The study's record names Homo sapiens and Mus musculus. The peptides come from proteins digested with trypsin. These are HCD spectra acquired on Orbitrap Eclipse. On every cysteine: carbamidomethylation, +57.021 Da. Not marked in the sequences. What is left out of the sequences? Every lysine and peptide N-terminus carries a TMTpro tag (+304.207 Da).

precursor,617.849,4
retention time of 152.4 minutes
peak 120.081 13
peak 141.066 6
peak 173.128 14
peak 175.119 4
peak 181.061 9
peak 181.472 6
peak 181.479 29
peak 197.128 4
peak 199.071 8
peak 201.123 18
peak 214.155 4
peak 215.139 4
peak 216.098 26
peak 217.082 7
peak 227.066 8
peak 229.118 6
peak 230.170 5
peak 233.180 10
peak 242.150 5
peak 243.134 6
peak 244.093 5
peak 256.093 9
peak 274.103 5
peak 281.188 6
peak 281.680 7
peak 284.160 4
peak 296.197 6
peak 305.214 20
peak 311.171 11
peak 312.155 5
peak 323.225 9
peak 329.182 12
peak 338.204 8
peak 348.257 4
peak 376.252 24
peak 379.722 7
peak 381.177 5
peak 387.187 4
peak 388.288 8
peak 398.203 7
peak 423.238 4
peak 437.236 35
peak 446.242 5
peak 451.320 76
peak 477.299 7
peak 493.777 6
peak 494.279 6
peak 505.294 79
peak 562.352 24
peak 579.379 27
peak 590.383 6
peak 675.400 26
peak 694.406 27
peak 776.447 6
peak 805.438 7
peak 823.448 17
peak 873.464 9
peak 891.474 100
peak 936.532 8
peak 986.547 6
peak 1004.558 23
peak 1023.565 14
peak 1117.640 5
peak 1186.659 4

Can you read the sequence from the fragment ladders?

The precursor at m/z 617.849, charge 4+, has a neutral mass of 2467.367 Da.

Stepping through the y ions from the C-terminus, beginning from water plus a proton (19.018):
y1 451.320: +432.302 = K(+304.21)
y2 579.379: +128.059 = Q
y3 694.406: +115.027 = D
y4 823.448: +129.042 = E
y5 936.532: +113.084 = L/I
y6 1023.565: +87.033 = S
From the end of the y ladder to the whole peptide (MH+): 1444.81 = an unresolved gap

b ions, from the N-terminus, starting at a proton (1.007):
b1 376.252: +375.245 = A with the terminal +304.21
b2 505.294: +129.042 = E
b4 675.400: +170.106 = possibly A + V, or G + L/I
b5 776.447: +101.047 = T
b6 891.474: +115.027 = D
b7 1004.558: +113.084 = L/I
b8 1117.640: +113.082 = L/I

Between the cleavages of b 1117.640 and y 1023.565, by the precursor mass: 328.18 = an unresolved gap

Together the steps give AE<gap 170.106>TDLL<gap 328.18>SLEDQK, with each open stretch written as its mass. L stands for leucine or isoleucine, which have the same mass.

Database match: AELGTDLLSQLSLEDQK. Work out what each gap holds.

170.106 = LG (calculated 170.106)
328.18 = SQL (calculated 328.175)
The whole peptide comes to 2467.367 Da, against 2467.367 measured.

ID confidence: very high, 99%
Peak identities:
ion	m/z
y1	451.32
y2	579.38
y3	694.41
y4	823.45
y5	936.53
y6	1023.57
b1	376.25
b2	505.29
b4	675.40
b5	776.45
b6	891.47
b7	1004.56
b8	1117.64
y2-NH3	562.35
y2-NH3^2+	281.68
y4-H2O	805.44
b6-H2O	873.46
b7-H2O	986.55
b9-H2O	1186.66
a1	348.26
a2	477.30
a3	590.38
internal LS-CO	173.13
internal TD-H2O	199.07
internal LS	201.12
internal QL-CO	214.16
internal EL-CO	215.14
internal SQ	216.10
internal TD	217.08
internal DL	229.12
internal QL	242.15
internal EL	243.13
internal DQ	244.09
internal GTD-H2O	256.09
internal GTD	274.10
internal LSQ-H2O	311.17
internal LSQ	329.18
internal LGTD	387.19
intact tag	305.21